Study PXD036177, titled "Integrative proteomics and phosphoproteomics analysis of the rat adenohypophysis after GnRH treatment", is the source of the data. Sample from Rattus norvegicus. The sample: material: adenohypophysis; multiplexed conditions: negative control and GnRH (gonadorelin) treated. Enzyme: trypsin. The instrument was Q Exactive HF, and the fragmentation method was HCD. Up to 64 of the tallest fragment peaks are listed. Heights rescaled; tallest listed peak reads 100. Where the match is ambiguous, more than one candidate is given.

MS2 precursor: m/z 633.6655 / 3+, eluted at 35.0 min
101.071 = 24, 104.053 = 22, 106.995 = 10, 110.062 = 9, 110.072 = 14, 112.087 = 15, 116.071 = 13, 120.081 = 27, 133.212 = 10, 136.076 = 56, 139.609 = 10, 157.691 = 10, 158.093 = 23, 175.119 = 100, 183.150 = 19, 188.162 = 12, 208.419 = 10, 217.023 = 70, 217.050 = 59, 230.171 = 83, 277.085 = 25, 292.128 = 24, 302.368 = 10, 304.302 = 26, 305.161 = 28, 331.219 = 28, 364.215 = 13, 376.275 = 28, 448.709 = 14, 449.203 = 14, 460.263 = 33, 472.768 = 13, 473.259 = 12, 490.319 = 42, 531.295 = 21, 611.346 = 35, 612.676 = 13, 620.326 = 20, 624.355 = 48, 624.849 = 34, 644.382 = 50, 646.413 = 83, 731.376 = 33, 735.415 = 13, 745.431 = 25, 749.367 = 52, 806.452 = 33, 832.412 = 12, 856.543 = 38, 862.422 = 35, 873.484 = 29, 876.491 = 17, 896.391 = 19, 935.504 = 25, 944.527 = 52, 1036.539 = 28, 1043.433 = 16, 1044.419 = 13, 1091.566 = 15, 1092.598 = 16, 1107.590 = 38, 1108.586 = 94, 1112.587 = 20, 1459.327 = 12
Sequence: (tmt)-GGEFEM(ox)M(ox)PLGVNK(tmt) 99%
Formula: C77[13C]8H137N17[15N]2O25S2; Mass error: +3.3 ppm; Matched intensity: 24%; Bond coverage: 8 of 12; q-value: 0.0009; From protein: Murinoglobulin-1 (Mug1, Q03626); Residues: 710-722; Protein's organism: Rattus norvegicus; Precursor neutral mass: 1897.975 Da
Fragment assignments:
* 376.275 = y1
* 490.319 = y2
* 646.413 = y4
* 856.543 = y6
* 473.259 = b3
* 620.326 = b4
* 749.367 = b5
* 896.391 = b6
* 1043.433 = b7
* 104.053 = imm(M)
* 120.081 = imm(F)
* 230.171 = intact tag
Probable co-eluting peptide: (tmt)-TEALTQAFR (2+, m/z 633.36): y1 175.119, b2 460.263, b3 531.295, b4 644.382, y6 735.415, b5 745.431, y7 806.452, b6 873.484, b7 944.527